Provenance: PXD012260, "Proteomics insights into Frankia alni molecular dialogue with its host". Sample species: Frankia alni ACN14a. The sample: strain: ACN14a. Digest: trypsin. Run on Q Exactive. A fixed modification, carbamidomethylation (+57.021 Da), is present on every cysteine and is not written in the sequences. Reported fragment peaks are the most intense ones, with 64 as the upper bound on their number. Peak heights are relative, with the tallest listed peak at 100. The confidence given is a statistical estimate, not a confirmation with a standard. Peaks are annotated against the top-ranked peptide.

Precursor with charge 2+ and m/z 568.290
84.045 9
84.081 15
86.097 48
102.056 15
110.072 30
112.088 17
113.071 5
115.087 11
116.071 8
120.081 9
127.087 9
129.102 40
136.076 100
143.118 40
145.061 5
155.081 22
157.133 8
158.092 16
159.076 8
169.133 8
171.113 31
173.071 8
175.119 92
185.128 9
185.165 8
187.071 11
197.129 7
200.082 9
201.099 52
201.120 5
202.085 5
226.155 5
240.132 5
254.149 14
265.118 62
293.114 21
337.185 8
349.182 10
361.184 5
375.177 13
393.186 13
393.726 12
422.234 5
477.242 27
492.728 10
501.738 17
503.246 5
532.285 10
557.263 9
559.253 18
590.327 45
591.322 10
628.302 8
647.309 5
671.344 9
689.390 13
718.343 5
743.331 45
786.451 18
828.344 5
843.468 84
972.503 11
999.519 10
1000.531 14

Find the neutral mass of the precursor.
Take the m/z, subtract 1.00728, multiply what remains by 2, and you get 1134.565 Da.

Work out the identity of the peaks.
175.119 -> y1 +R; 349.182 -> y3 +SS; 477.242 -> y4 +Q; 590.327 -> y5 +L; 689.390 -> y6 +V; 786.451 -> y7 +P; 393.726 -> y7(2+); 843.468 -> y8 +G; 422.234 -> y8(2+); 972.503 -> y9 +E; 293.114 -> b2 +YE; 158.092 -> y1-NH3; 265.118 -> a2; 127.087 -> internal GP-CO; 155.081 -> internal GP; 159.076 -> internal EG-CO; 169.133 -> internal PV-CO; 187.071 -> internal EG; 197.129 -> internal PV; 254.149 -> internal GPV; 84.045 -> immonium E-H2O; 86.097 -> immonium L/I; 102.056 -> immonium E; 112.088 -> immonium R-NH3; 136.076 -> immonium Y

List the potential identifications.
YEGPVLQSSR (confident, 99%)
Likely also present: AVLCEKPLAADSAQAR [z=3] - 171.113 -> b2; 532.285 -> y5; 647.309 -> y6; 718.343 -> y7; 999.519 -> y10